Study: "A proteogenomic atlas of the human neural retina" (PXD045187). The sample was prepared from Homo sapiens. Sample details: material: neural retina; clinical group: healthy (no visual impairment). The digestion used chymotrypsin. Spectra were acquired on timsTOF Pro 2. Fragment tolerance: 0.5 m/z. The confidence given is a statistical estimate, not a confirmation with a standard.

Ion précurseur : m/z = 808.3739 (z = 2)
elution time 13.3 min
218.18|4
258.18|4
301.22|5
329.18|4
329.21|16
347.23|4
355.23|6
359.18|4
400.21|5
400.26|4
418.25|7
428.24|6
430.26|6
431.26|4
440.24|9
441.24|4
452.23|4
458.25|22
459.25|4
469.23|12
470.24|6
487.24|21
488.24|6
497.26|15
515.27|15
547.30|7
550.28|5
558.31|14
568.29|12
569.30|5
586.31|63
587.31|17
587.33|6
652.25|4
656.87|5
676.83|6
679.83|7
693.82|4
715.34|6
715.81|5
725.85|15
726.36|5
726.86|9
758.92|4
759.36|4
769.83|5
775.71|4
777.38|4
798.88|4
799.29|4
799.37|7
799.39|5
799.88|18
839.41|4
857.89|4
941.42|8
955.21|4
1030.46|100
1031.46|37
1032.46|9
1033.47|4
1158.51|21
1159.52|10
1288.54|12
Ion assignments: y2 (218.18), b3 (258.18), a4 (301.22), b4 (329.21), y3 (347.23), y4-H2O (400.21), y4 (418.25), a5 (430.26), b5-H2O (440.24), b5 (458.25), b5 iso1 (459.25), a6 (487.24), b6-H2O (497.26), b6 (515.27), y5 (547.30), a7 (558.31), b7-H2O (568.29), b7 (586.31), b7 iso1 (587.31), y14++ (679.83), y15++ (715.34), y16++ (758.92), precursor-H2O++ (799.37), y10 (1030.46), y10 iso1 (1031.46), y12 (1158.51), y12 iso1 (1159.52)
Call: VSAAEGAPGEEAEAEKA
Confidence: very high, 99%
Mods: none | Elemental formula: C66H106N18O29 | Calculated mass: 1614.7373 Da | Precursor error: -2.5 ppm | Cleavages seen: 11 of 16 | From protein: Amphiphysin (AMPH, P49418) | Residues: 481-497 | Protein's organism: Homo sapiens | Peptide ends: one end was not made by the enzyme | Residues the ladder does not order: P8-A12, K16-A17